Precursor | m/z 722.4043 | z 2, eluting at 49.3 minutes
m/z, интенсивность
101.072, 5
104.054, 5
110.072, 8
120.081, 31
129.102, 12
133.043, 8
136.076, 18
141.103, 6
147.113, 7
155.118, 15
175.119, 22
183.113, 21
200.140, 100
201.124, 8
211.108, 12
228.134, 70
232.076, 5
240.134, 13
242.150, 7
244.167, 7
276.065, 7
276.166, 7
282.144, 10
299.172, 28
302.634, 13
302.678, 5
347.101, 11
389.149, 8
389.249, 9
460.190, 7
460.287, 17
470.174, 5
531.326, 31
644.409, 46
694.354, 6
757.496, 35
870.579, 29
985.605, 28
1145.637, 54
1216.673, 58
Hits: {"NLAC[Carbamidomethyl]DLLLAALTR": "99%"}
PTMs: carbamidomethylation on C4; Formula: C62H110N18O19S; Mass error: +1.7 ppm; Intensity explained: 76%; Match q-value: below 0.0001; Species: Echinococcus multilocularis; Precursor neutral mass: 1442.794 Da
Peak annotations: y1 at 175.119; y2 at 276.166; y3 at 389.249; y4 at 460.287; y5 at 531.326; y6 at 644.409; y7 at 757.496; y8 at 870.579; y9 at 985.605; y10 at 1145.637; y11 at 1216.673; b2 at 228.134; b3 at 299.172; b2-NH3 at 211.108; b3-NH3 at 282.144; a2 at 200.140; int(AC[Carbamidomethyl]) at 232.076; int(C[Carbamidomethyl]D) at 276.065; int(AC[Carbamidomethyl]D) at 347.101; int(C[Carbamidomethyl]DL) at 389.149; int(LAC[Carbamidomethyl]D) at 460.190; immonium C(cam) at 133.043

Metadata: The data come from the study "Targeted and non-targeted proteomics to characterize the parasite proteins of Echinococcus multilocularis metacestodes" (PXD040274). The sample was prepared from Echinococcus multilocularis. For digestion, trypsin was used. Which fragmentation method? HCD.